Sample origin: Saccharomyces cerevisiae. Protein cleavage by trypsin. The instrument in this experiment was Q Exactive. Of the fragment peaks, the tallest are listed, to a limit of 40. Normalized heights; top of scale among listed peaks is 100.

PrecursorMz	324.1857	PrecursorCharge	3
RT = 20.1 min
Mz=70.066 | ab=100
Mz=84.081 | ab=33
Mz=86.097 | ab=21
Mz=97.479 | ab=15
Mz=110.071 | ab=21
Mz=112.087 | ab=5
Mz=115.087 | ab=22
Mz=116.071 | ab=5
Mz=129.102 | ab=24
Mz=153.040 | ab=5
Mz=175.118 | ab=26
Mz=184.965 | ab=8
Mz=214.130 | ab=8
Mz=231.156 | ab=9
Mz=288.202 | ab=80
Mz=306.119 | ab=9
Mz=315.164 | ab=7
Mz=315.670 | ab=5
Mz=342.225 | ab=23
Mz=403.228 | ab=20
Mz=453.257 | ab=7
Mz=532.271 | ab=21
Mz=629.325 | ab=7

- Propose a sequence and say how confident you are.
  RGKPEDLR
Probability: 0.99
Close rivals: nothing close

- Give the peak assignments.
  70.066: imm(P), 84.081: imm(K-NH3), 86.097: imm(L/I), 112.087: imm(R-NH3), 175.118: y1, 214.130: b2, 288.202: y2, 315.164: y5²⁺, 342.225: b3, 403.228: y3, 532.271: y4, 629.325: y5